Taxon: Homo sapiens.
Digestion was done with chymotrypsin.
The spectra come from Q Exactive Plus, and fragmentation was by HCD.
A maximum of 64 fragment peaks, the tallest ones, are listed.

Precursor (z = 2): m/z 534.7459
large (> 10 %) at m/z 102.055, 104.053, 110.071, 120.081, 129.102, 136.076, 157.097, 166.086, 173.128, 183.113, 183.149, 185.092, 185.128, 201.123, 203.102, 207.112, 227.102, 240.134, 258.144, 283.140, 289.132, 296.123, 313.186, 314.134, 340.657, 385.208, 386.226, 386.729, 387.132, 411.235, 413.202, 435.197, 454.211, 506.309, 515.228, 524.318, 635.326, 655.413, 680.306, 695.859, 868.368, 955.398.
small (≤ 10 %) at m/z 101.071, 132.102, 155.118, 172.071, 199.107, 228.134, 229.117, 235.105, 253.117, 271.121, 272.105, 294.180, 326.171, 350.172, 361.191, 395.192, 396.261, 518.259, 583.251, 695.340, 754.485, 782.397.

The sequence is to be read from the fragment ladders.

Precursor record: m/z 534.7459 | charge 2+ | neutral mass 1067.477 Da.

We read the y series from the C-terminus, starting from water plus a proton (19.018):
y1 166.086: +147.068 = F
y2 294.180: +128.094 = K
y3 454.211: +160.031 = C(+57.02)
y4 583.251: +129.040 = E
y5 680.306: +97.055 = P
y7 868.368: +188.062 = perhaps G + M, or S + T (order unknown)
y8 955.398: +87.030 = S
From the last y ion up to MH+: 113.09 = L/I

Start at 1.007 (a proton) and follow the b series from the N-terminus:
b2 201.123: +200.116 = perhaps L/I + S, or T + V (order unknown)
b3 258.144: +57.021 = G

Joining the ladders at b 258.144 and y 680.306: 131.04 = M

The assignment is LSGMPEC(+57.02)KF, and calculation gives its mass as 1067.478 Da. Note that the steps do not separate L from I.

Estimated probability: 0.99
Peak annotations: 102.055 is imm(E) | 104.053 is imm(M) | 120.081 is imm(F) | 166.086 is y1 | 173.128 is a2 | 183.113 is b2-18 | 201.123 is b2 | 240.134 is b3-18 | 258.144 is b3 | 294.180 is y2 | 340.657 is y5^2 | 387.132 is internal PEC(+57.02) | 454.211 is y3 | 515.228 is internal PEC(+57.02)K | 583.251 is y4 | 680.306 is y5 | 868.368 is y7 | 955.398 is y8